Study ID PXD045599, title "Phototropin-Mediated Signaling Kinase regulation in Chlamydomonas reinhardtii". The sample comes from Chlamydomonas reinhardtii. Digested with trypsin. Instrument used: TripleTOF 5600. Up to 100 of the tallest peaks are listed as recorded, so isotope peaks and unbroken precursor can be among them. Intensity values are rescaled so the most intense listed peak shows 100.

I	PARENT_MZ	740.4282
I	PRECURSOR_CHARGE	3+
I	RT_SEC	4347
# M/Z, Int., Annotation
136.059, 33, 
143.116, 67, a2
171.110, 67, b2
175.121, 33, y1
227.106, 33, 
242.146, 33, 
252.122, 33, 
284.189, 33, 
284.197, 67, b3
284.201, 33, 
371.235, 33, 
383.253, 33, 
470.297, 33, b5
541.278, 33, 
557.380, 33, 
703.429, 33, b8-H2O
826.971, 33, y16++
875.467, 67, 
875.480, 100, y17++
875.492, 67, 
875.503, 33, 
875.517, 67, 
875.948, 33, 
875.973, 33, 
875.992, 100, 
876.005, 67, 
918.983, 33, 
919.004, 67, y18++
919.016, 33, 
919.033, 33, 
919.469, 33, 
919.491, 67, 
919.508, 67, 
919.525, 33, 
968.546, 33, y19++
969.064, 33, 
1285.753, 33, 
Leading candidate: GILVSPGPGRPIDSGISLQTVR (prob. 0.90)
Elemental formula: C97H167N29O30
Error: +8.7 ppm
Bonds covered: 6 of 21
Taxon: Chlamydomonas reinhardtii
Precursor neutral mass: 2218.263 Da
Residues whose order the peaks leave open: G1-I2, G7-V21